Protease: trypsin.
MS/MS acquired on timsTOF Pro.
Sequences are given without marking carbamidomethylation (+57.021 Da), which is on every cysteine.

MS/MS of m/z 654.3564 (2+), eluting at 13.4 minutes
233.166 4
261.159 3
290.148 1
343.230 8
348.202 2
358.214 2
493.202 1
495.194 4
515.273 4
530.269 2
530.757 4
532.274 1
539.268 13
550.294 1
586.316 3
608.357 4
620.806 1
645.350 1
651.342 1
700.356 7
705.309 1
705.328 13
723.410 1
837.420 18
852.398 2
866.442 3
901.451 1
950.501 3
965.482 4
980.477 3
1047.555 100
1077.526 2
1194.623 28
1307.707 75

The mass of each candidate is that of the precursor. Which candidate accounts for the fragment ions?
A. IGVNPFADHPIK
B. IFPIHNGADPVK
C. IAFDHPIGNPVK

B - IFPIHNGADPVK. Matching b and y ions: 1 for A, 11 for B and 3 for C.

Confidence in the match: 0.99
Ion assignments: 233.166 a2 | 261.159 b2 | 343.230 y3 | 348.202 PIH internal | 358.214 b3 | 515.273 y10-H2O 2+ | 586.316 y6 | 608.357 b5 | 645.350 precursor-H2O 2+ | 700.356 y7 | 837.420 y8 | 950.501 y9 | 965.482 b9 | 1047.555 y10 | 1194.623 y11 | 1307.707 precursor